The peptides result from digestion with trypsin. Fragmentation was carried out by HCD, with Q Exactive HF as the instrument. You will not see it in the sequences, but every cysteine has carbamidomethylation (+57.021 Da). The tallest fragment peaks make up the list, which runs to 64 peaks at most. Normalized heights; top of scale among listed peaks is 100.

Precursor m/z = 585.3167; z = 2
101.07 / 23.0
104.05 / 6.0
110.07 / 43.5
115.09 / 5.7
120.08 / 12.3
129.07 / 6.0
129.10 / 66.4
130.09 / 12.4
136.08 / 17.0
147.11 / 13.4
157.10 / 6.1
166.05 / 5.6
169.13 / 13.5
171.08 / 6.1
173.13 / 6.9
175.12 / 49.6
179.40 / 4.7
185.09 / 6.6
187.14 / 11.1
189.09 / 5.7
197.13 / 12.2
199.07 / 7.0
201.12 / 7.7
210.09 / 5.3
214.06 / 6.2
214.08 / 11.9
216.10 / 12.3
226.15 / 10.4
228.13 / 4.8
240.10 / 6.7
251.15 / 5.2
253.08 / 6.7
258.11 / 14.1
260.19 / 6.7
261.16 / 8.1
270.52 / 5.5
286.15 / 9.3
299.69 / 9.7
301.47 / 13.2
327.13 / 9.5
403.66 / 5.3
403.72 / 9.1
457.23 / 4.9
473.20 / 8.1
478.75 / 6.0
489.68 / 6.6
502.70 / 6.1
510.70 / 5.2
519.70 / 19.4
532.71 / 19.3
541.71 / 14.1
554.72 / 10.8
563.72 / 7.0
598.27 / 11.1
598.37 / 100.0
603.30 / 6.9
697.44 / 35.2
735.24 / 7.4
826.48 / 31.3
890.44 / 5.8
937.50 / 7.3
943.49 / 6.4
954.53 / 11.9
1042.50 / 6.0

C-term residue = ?
Arginine, i.e. R.

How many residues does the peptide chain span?
10 residues in total.

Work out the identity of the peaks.
598.37: y5, 175.12: y1, 697.44: y6, 826.48: y7, 101.07: immonium Q, 216.10: b2, 954.53: y8, 299.69: y5^2+, 327.13: b3-17, 473.20: b4, 937.50: y8-17, 199.07: b2-17

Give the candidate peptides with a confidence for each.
{"TNQEVPVNIR": 0.99}

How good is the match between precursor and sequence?
Calc. m/z 585.3173, error -1.0 ppm.

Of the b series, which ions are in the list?
b2 and b4.

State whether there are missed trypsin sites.
No missed cleavages.

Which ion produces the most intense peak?
What appears at m/z 598.37 is y5, namely the last 5 residues (PVNIR), charge 1+.